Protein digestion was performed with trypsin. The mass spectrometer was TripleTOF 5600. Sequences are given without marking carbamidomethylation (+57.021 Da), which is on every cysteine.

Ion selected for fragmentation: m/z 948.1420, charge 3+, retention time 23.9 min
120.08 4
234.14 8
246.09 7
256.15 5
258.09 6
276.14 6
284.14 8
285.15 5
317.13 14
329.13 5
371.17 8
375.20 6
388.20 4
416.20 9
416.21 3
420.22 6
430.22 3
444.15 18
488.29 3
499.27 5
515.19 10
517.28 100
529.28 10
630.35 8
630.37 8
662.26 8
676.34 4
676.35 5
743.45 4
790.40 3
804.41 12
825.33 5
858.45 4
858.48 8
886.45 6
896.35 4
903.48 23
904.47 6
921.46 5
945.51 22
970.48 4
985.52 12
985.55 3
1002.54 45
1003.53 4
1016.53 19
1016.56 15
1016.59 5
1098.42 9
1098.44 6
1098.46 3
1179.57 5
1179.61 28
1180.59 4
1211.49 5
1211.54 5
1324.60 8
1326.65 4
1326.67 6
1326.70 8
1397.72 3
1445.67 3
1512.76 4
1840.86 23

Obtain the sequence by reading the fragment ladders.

Precursor m/z 948.1420 at 3+ works out to 2841.404 Da neutral mass.

The y ions, taken from the C-terminus, build up from water plus a proton (19.018):
y2 234.14: +215.12 = a mass that would fit K + S
y3 420.22: +186.08 = W
y4 517.28: +97.06 = P
y5 630.37: +113.09 = L/I
y6 743.45: +113.08 = L/I
y7 858.48: +115.03 = D
y8 945.51: +87.03 = S
y9 1016.53: +71.02 = A
y11 1326.67: +310.14 = a mass that would fit F + Y
y12 1397.72: +71.05 = A
y13 1512.76: +115.04 = D
y? 1840.86: +328.10 = an unassigned stretch
Remainder from the last y ion to MH+: 1001.55 = an unassigned stretch

b series read N-terminus first; origin at a proton (1.007):
b2 246.09: +245.08 = a mass that would fit M + N
b3 317.13: +71.04 = A
b4 416.20: +99.07 = V
b5 529.28: +113.08 = L/I
b6 676.35: +147.07 = F
b7 804.41: +128.06 = Q
b8 903.48: +99.07 = V
b9 1002.54: +99.06 = V
b? 1445.67: +443.13 = an unassigned stretch

Together the steps give [gap 245.08]AVLFQVV[gap 328.10]DA[gap 310.14]ASDLLPW[gap 215.12], with each open stretch written as its mass. L is written for L/I.

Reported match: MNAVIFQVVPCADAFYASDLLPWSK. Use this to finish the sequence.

MN accounts for the 245.08 gap (calc. 245.083).
PC[+57.0215]A accounts for the 328.10 gap (calc. 328.121).
FY accounts for the 310.14 gap (calc. 310.132).
SK accounts for the 215.12 gap (calc. 215.127).
Total: 2841.387 Da calculated, 2841.404 Da from the precursor.

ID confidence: 99%
Explained peaks:
y2: 234.14
y3: 420.22
y4: 517.28
y5: 630.37
y6: 743.45
y7: 858.48
y8: 945.51
y9: 1016.53
y10: 1179.61
y11: 1326.67
y12: 1397.72
y13: 1512.76
y16: 1840.86
y17 2+: 970.48
b2: 246.09
b3: 317.13
b4: 416.20
b5: 529.28
b6: 676.35
b7: 804.41
b8: 903.48
b9: 1002.54
b13: 1445.67
y4-H2O: 499.27
b8-NH3: 886.45
b9-NH3: 985.52
a4: 388.20
int PW-CO: 256.15
int PC: 258.09
int FQ: 276.14
int PW: 284.14
int PCA: 329.13
int PWS: 371.17
int FQV: 375.20
int PCAD: 444.15
int PCADA: 515.19
int PCADAF: 662.26
immonium F: 120.08